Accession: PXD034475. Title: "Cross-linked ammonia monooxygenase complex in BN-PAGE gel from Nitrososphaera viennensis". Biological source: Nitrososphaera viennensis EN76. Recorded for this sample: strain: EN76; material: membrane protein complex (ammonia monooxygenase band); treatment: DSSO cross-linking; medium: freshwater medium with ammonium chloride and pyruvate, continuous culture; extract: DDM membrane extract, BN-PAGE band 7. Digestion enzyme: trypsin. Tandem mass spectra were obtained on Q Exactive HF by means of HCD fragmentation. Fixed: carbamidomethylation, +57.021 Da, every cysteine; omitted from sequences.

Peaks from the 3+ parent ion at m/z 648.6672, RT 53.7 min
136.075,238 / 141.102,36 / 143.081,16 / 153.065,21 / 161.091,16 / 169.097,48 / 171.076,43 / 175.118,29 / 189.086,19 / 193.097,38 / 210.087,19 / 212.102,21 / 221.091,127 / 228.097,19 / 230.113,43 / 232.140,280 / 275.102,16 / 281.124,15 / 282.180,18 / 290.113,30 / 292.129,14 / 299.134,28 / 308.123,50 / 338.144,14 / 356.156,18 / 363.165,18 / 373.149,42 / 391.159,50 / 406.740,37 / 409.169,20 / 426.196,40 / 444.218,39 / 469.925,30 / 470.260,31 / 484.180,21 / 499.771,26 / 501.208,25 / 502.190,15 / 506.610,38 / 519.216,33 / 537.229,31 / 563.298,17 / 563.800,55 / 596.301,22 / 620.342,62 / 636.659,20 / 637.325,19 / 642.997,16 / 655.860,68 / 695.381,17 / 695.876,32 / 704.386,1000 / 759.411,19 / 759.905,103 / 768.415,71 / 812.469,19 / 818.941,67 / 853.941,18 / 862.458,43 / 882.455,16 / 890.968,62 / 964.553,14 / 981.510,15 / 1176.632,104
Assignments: y1 at 175.12, y2 at 232.14, y4 at 444.22, y7 at 812.47, y7++ at 406.74, y9++ at 499.77, y10++ at 563.80, y11++ at 620.34, y12++ at 655.86, y13++ at 704.39, y14++ at 768.42, y15++ at 818.94, y16++ at 862.46, y17++ at 890.97, b2 at 221.09, b3 at 308.12, b4 at 409.17, b5 at 537.23, y9-NH3 at 981.51, y13-NH3++ at 695.88, y14-H2O++ at 759.41, y14-NH3++ at 759.91, y16-NH3++ at 853.94, y17-NH3++ at 882.46, b3-H2O at 290.11, b4-H2O at 391.16, b5-H2O at 519.22, a2 at 193.10, precursor-NH3+++ at 643.00, internal PA-CO at 141.10, internal ST-CO at 161.09, internal PA at 169.10, internal ST-H2O at 171.08, internal ST at 189.09, internal TQ-H2O at 212.10, internal TQ at 230.11, internal PAL at 282.18, internal PALQAD at 596.30, imm(Y) at 136.08
Top candidate: YGSTQPALQADVLRPDGR (secure, 99%)
PTMs: none; Theoretical neutral mass: 1942.9861 Da; Error: -3.2 ppm; Intensity explained: 82%; Bond coverage: 13 of 17; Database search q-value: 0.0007; Protein's organism: Nitrososphaera viennensis; Neutral mass: 1942.980 Da; Order taken from the database: A10-D11, V12-R14, P15-D16